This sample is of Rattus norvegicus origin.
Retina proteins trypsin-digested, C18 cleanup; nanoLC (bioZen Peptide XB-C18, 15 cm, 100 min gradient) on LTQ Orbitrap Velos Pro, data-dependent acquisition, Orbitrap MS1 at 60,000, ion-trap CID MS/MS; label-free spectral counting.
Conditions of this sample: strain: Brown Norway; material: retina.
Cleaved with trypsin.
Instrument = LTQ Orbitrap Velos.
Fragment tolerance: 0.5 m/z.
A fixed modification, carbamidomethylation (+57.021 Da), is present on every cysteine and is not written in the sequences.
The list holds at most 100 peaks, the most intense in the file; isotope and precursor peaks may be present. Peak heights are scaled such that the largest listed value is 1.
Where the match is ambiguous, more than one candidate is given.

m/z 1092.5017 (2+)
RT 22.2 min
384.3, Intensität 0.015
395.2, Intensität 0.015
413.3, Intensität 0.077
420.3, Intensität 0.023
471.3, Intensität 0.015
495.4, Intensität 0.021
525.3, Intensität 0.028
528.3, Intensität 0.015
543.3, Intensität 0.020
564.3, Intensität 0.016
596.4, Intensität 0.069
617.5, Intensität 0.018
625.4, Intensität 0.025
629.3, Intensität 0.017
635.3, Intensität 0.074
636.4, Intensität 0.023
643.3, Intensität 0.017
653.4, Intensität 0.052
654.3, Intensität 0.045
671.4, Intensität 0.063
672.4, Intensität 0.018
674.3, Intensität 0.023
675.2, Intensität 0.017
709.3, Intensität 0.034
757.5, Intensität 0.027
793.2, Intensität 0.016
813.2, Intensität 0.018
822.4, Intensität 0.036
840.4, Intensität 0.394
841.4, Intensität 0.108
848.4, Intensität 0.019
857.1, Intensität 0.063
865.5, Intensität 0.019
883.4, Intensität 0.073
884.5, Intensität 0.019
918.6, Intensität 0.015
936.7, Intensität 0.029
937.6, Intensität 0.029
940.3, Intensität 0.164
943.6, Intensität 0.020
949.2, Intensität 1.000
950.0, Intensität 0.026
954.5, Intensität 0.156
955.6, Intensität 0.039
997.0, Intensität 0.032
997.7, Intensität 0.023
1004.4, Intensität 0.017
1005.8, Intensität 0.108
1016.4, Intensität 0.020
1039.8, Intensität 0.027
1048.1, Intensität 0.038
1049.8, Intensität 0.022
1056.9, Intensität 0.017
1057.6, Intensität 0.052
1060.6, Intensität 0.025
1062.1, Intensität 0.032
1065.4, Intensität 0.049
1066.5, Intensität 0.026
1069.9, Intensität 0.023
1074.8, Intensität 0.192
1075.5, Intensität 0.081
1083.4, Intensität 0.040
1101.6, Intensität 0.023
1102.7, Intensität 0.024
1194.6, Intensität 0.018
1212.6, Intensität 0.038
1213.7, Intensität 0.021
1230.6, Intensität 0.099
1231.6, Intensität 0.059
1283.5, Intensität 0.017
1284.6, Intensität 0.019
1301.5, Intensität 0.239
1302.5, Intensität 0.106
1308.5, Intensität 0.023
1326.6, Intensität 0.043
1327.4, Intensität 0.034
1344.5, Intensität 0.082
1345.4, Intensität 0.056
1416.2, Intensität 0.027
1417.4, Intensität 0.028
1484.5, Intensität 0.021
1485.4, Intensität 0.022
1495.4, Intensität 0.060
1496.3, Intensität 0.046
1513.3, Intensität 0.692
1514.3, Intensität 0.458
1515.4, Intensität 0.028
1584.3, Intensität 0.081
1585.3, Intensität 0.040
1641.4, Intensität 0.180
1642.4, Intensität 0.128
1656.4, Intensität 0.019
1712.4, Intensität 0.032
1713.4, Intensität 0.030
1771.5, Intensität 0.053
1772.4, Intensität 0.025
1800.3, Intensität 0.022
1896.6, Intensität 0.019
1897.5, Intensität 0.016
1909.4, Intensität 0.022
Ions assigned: 413.3: y3 +HTR, 528.3: y4 +D, 629.3: y5 +T, 840.4: y7 +PN, 1101.6: y9 +FN, 1301.5: y11 +AE, 757.5: y13²⁺ +PD, 949.2: y18²⁺, 543.3: b6, 671.4: b8 +GA, 883.4: b10 +PD, 1344.5: b14, 822.4: y7-H2O, 1283.5: y11-H2O, 525.3: b6-H2O, 653.4: b8-H2O, 1065.4: b12-H2O, 1326.6: b14-H2O, 954.5: y8 or b11, 1005.8: y19²⁺ or b20²⁺, 1230.6: y10 or b13, 672.4: b8 M+1, 841.4: y7 M+1, 884.5: b10 M+1, 1066.5: b12-H2O M+1, 1302.5: y11 M+1, 1327.4: b14-H2O M+1, 1345.4: b14 M+1
Proposed peptide: SSLPSAGAPDAEFNPNTDHTR
Certainty: 0.99
Modifications: none
Chemical formula: C91H138N28O35
Calculated mass: 2182.9879 Da
Error: +0.4 ppm
Intensity explained: 44%
Backbone bonds with an ion: 9 of 20
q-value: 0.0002
Source protein: Lengsin (Lgsn, Q7TT51)
Position in protein: 90-110
Measured neutral mass: 2182.989 Da
Residues the ladder does not order: S1-L3, P4-A6, G7-A8, P9-D10, A11-E12, F13-N14, P15-N16, H19-R21